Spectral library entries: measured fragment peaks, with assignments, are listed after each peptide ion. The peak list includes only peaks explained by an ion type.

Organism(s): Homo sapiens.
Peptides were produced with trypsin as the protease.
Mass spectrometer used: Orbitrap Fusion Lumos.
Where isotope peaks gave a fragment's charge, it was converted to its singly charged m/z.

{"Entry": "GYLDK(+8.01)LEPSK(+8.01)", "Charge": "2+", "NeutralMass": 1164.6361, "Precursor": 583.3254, "x": [1165.648, 945.561, 832.476, 339.212, 193.097, 827.441, 221.092, 136.076, 994.496, 155.127, 137.116, 717.449, 1108.626, 581.341, 468.252, 698.400], "int": [100, 32, 25, 16, 15, 13, 11, 8, 7, 7, 7, 7, 6, 5, 4, 3], "ion": ["precursor+", "y8+", "y7+", "y3+", "a2+", "b7+", "b2+", "Imm-Y", "b9-NH3+", "y1+", "y1-H2O+", "y6+", "y9+", "y5+", "y4+", "b6+"]}
Posterior probability: 0.99

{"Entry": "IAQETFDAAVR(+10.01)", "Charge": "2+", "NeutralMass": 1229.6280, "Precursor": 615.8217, "x": [789.410, 918.452, 1028.500, 120.080, 1117.544, 1046.509, 185.127, 541.295, 1029.485, 426.268, 284.196, 258.108, 523.759, 157.133, 900.444, 606.817], "int": [100, 92, 80, 54, 54, 50, 46, 39, 29, 23, 17, 15, 14, 13, 12, 11], "ion": ["y7+", "y8+", "b10-H2O+", "Imm-F", "y10+", "b10+", "b2+", "y5+", "b10-NH3+", "y4+", "y2+", "int(DAA)", "y9++", "a2+", "y8-H2O+", "precursor-H2O++"]}
Posterior probability: 0.99

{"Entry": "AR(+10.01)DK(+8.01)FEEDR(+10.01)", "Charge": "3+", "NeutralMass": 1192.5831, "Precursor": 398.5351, "x": [1193.592, 558.240, 608.364, 429.197, 120.081, 489.290, 185.127, 300.154, 705.308, 636.359, 618.347, 540.229, 353.181, 1009.470, 221.128, 411.186, 418.254, 238.154], "int": [100, 46, 32, 30, 29, 27, 18, 17, 15, 15, 14, 12, 10, 7, 5, 4, 3, 3], "ion": ["precursor+", "y4+", "a5+", "y3+", "Imm-F", "b4+", "y1+", "y2+", "y5+", "b5+", "b5-H2O+", "y4-H2O+", "b3+", "b8+", "b2-NH3+", "y3-H2O+", "int(R(+10.01)DK(+8.01))", "b2+"]}
Posterior probability: 0.99

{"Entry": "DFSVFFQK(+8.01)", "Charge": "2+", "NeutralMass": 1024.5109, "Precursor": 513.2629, "x": [763.426, 235.108, 577.324, 263.103, 120.081, 430.255, 676.393, 332.124, 283.186, 266.160, 155.127, 334.177, 350.135, 137.116, 423.203, 431.193, 892.487], "int": [100, 99, 30, 16, 14, 13, 12, 10, 8, 6, 5, 5, 4, 3, 3, 3, 3], "ion": ["y6+", "a2+", "y4+", "b2+", "Imm-F", "y3+", "y5+", "b3-H2O+", "y2+", "y2-NH3+", "y1+", "int(FSV)", "b3+", "y1-H2O+", "int(FFQ)", "b4-H2O+", "y7-H2O+"]}
Posterior probability: 0.99

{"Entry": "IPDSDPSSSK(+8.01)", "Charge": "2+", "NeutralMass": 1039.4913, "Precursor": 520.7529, "x": [927.416, 1040.499, 830.362, 513.277, 715.335, 137.117, 415.147, 909.405, 155.127, 528.231, 183.149, 211.144, 628.303, 495.266], "int": [100, 26, 19, 18, 8, 7, 7, 6, 3, 3, 2, 2, 1, 1], "ion": ["y9+", "precursor+", "y8+", "y5+", "y7+", "y1-H2O+", "int(PDSD)", "y9-H2O+", "y1+", "b5+", "a2+", "b2+", "y6+", "y5-H2O+"]}
Posterior probability: 0.99

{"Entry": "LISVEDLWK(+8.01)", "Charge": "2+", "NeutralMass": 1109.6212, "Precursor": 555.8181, "x": [199.181, 884.464, 227.176, 341.207, 797.434, 698.357, 454.294, 431.177, 155.127], "int": [100, 96, 21, 6, 6, 5, 4, 4, 3], "ion": ["a2+", "y7+", "b2+", "y2+", "y6+", "y5+", "y3+", "int(SVED)", "y1+"]}
Posterior probability: 0.99